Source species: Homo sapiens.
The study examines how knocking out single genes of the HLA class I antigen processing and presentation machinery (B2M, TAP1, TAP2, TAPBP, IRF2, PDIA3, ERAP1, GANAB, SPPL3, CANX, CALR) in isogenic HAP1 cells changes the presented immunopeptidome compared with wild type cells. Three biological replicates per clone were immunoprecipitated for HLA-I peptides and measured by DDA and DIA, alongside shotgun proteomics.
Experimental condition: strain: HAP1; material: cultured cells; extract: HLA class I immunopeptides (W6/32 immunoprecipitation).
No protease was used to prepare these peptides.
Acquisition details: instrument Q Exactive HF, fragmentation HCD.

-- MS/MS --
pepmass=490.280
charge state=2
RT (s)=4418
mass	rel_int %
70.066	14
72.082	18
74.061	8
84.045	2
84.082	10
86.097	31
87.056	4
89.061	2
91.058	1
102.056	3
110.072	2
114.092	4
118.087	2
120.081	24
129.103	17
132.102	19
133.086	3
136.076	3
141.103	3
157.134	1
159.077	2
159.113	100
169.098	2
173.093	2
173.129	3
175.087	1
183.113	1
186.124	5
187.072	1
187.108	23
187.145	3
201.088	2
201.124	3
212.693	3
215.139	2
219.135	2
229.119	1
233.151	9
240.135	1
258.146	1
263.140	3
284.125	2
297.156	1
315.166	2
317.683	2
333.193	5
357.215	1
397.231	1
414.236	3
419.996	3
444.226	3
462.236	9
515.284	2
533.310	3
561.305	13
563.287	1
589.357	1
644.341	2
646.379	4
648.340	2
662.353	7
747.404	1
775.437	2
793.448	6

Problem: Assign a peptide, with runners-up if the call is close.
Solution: SVFGKEVTL, firm

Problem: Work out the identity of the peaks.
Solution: 72.082: immonium V, 74.061: immonium T, 84.045: immonium E-H2O, 84.082: immonium K-NH3, 86.097: immonium L/I, 102.056: immonium E, 114.092: y1-H2O, 120.081: immonium F, 132.102: y1, 159.113: a2, 169.098: b2-H2O, 173.129: int(VT-CO), 183.113: int(VT-H2O), 186.124: int(GK), 187.108: b2, 201.124: int(VT), 215.139: y2-H2O, 229.119: int(EV), 233.151: y2, 240.135: int(KE-H2O), 258.146: int(KE), 297.156: int(GKE-H2O), 315.166: int(GKE), 333.193: int(FGK), 357.215: int(KEV), 397.231: y7 2+, 414.236: int(GKEV), 462.236: int(FGKE), 589.357: y5, 646.379: y6, 648.340: b6, 747.404: b7, 775.437: y7-H2O, 793.448: y7

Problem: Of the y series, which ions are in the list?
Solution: y1, y2, y5, y6 and y7.

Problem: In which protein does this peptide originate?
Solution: RNA-binding protein 43 (RBM43, Q6ZSC3), residues 117 to 125.

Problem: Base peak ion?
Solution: The ion at m/z 159.113 is a2, corresponding to the first 2 residues (SV), charge 1+, minus CO.

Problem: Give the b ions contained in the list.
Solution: b2, b6 and b7.